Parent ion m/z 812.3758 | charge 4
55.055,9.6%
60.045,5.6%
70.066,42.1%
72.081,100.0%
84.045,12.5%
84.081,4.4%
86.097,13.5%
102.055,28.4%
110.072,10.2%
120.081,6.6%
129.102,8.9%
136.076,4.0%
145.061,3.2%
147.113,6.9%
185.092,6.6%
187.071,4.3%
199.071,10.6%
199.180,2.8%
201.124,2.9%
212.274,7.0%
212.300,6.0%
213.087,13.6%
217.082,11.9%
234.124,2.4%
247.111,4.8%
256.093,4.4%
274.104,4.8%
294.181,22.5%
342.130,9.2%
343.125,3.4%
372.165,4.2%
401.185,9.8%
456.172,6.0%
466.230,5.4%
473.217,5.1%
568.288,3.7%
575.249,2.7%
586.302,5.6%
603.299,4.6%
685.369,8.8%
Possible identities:
* AYHTLVSGESEVPDENFSSPFAAAHHGDFK, probability 90%
Modified residues: none | Theoretical neutral mass: 3245.4690 Da | Intensity explained: 88% | Order taken from the database: A1-H3, S7-H25, G27-D28
Fragment ions:
72.081  imm V
70.066  imm P
102.055  imm E
294.181  y2
213.087  int PD
86.097  imm L/I
84.045  imm E-H2O
217.082  int ES
199.071  int ES-H2O
110.072  imm H
342.130  int PDE
129.102  y1-H2O
685.369  b6
147.113  y1
120.081  imm F
185.092  int SP
456.172  int PDEN
586.302  b5
60.045  imm S
466.230  y4
473.217  b4
274.104  int SGE
603.299  y5
256.093  int SGE-H2O
84.081  imm K-NH3
187.071  int GE
372.165  b3
136.076  imm Y
568.288  b5-H2O
145.061  int SG

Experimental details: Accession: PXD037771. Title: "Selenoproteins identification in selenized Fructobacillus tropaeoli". The biological source of the sample is Fructobacillus tropaeoli. Recorded for this sample: strain: CRL 2034; material: cell-free extract; medium: MRSf; time: 24 h growth; extract: size-exclusion chromatography selenium peak fraction, trypsin digest. The sample was digested using trypsin. Instrument = Q Exactive HF; fragmentation = HCD.